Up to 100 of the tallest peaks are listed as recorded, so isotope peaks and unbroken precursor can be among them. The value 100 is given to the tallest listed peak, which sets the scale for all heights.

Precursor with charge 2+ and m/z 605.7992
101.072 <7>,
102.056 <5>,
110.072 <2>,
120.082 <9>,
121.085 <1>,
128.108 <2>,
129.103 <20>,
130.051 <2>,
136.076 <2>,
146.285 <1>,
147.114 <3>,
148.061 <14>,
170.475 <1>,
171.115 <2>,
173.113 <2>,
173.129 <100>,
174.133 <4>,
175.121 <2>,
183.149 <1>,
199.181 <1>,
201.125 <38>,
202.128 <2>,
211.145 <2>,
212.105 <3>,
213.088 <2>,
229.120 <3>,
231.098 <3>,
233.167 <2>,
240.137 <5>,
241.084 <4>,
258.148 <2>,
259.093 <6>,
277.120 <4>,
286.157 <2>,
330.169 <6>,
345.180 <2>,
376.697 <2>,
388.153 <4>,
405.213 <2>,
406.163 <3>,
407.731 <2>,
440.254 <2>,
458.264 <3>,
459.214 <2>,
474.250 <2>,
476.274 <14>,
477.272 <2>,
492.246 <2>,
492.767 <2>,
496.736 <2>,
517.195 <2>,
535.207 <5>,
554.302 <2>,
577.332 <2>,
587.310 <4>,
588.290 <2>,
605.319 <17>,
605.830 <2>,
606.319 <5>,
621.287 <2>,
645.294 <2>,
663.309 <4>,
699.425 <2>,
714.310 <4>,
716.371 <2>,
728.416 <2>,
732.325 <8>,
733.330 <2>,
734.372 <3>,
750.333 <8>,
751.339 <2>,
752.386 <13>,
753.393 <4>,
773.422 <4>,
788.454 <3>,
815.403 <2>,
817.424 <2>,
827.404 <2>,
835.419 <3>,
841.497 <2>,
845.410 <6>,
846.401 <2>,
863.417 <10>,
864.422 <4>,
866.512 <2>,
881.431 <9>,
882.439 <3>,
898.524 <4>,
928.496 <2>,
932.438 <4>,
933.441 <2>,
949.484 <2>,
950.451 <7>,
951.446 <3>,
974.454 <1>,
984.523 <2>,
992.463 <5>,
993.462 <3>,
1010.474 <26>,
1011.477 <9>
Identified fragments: 148.06 y1 +E, 476.27 y4 +KSL, 752.39 y6 +FE, 376.70 y6++, 881.43 y7 +E, 1010.47 y8 +E, 201.13 b2 +TV, 330.17 b3 +E, 459.21 b4 +E, 863.42 b7 +FEK, 950.45 b8 +S, 130.05 y1-H2O, 458.26 y4-H2O, 587.31 y5-H2O, 588.29 y5-NH3, 734.37 y6-H2O, 992.46 y8-H2O, 496.74 y8-H2O++, 845.41 b7-H2O, 932.44 b8-H2O, 173.13 a2, 835.42 a7, 229.12 int VE, 231.10 int EE-CO, 240.14 int EK-H2O, 241.08 int EE-H2O, 258.15 int EK, 259.09 int EE, 277.12 int EF, 345.18 int EKS, 388.15 int EEF-H2O, 405.21 int FEK, 406.16 int EEF, 492.25 int FEKS, 535.21 int EEFE, 102.06 E immonium, 120.08 F immonium, 121.09 F immonium isotope, 174.13 a2 isotope, 202.13 b2 isotope, 753.39 y6 isotope, 864.42 b7 isotope, 882.44 y7 isotope, 933.44 b8-H2O isotope, 951.45 b8 isotope, 993.46 y8-H2O isotope, 1011.48 y8 isotope
Proposed sequence: TVEEFEKSLE [secure]
Modified residues: none; Order taken from the database: T1-V2, F5-E6

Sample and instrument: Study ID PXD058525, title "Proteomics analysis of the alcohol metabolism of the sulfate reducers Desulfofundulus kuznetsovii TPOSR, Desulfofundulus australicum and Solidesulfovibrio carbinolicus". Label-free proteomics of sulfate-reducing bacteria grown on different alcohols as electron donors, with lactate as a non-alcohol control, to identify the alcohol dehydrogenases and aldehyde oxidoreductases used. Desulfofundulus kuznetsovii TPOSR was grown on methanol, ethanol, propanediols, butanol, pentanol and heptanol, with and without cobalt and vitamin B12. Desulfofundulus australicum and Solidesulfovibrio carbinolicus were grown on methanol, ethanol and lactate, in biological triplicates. The sample: material: cells; genotype: wild type; treatment: electron donor: ethanol; dose: 20 mM; medium: sulfate basal medium with cobalt and vitamin B12; time: mid-exponential phase. Enzyme: trypsin. MS/MS on Orbitrap Exploris 480, fragmentation by HCD.